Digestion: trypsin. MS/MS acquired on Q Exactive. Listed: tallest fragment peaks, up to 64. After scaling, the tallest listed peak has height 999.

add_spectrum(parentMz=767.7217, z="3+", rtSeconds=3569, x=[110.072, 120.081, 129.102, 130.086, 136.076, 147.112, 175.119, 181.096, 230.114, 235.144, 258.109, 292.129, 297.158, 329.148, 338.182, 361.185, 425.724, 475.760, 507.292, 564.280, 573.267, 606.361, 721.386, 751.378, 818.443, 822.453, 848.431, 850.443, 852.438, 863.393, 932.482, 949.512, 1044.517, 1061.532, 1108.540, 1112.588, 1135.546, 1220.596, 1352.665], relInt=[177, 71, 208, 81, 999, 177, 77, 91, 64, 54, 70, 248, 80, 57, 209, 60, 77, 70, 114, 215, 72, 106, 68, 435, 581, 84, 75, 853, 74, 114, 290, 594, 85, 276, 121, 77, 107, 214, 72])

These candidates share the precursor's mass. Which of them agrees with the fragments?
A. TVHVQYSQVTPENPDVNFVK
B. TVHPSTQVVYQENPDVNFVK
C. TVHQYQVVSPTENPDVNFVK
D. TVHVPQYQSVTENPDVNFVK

B fits best.

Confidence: 99%
Labelled peaks:
136.076 imm. Y
850.443 b8
949.512 b9
818.443 y7
751.378 b7
932.482 y8
1061.532 y9
292.129 YQ internal
338.182 b3
129.102 y1-H2O
110.072 imm. H
147.112 y1
507.292 y4
606.361 y5
1044.517 y9-NH3
822.453 a8
130.086 y1-NH3
1112.588 b10
425.724 b8++
1352.665 y11
573.267 PDVNF internal
120.081 imm. F
258.109 QE internal
721.386 y6
230.114 TQ internal
361.185 VNF internal
329.148 DVN internal